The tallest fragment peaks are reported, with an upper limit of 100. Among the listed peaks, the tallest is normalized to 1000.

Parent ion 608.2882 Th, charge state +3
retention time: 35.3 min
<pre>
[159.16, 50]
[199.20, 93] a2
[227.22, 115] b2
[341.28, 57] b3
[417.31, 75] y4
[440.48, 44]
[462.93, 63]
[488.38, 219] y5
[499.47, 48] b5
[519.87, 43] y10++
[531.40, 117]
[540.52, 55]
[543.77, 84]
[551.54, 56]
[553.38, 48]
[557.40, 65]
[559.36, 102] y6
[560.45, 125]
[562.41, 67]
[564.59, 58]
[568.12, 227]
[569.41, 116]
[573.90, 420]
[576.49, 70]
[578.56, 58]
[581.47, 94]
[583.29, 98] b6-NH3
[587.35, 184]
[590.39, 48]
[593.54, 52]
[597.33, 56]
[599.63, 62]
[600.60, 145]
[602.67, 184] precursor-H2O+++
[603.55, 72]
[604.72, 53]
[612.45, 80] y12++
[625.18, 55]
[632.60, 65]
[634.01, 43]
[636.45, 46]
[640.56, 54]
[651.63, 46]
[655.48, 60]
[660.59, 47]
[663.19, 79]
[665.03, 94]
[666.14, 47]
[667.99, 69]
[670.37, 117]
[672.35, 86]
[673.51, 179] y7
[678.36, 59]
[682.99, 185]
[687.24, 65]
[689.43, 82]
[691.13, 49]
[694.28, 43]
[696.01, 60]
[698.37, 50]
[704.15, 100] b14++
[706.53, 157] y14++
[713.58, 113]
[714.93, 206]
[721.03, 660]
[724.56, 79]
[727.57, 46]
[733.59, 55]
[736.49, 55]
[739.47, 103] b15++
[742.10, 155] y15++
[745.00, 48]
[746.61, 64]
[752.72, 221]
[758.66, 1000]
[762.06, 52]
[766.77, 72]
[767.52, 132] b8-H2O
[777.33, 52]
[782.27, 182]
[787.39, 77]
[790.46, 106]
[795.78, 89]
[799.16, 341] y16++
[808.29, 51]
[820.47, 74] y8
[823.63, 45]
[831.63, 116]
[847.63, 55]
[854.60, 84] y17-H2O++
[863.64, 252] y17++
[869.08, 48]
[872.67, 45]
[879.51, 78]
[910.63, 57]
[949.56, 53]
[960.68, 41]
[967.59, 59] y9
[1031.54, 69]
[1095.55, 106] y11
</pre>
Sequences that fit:
- PENASTKGAFM[+15.9949]NAAAGNR (0.99)
Modified residues: oxidation on M11
Formula: C74H119N25O27S
Mass error: -0.0 ppm
Matched intensity: 27%
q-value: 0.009
Organism: Pogona vitticeps
Precursor neutral mass: 1821.843 Da
Cleavage: one end was not made by the enzyme
Order not shown by the fragments: G16-R18

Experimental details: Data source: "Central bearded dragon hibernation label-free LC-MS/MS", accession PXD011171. The origin of the sample is Pogona vitticeps. The protease here was trypsin. Instrument used: Orbitrap Fusion Lumos. The fragment scans are low resolution (about ±0.5 m/z).